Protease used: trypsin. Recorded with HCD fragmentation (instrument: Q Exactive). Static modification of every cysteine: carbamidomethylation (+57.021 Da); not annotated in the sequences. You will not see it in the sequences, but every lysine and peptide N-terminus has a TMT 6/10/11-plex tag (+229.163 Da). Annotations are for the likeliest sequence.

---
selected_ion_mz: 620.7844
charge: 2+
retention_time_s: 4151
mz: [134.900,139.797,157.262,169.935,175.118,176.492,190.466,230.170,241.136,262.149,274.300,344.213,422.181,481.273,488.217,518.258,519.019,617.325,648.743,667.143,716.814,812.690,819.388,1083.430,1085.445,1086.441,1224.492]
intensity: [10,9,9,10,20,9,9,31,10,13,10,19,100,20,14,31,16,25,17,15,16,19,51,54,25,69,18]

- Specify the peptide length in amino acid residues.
  Residues: 8.

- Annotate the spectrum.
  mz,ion
175.118,y1
262.149,y2
422.181,y3
518.258,b2
617.325,b3
819.388,b5
230.170,tag ion

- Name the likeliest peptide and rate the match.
  CQVSDCSR
Posterior probability: 98%

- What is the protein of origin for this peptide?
  Zinc finger protein 292 (ZNF292, O60281), residues 2174 to 2181.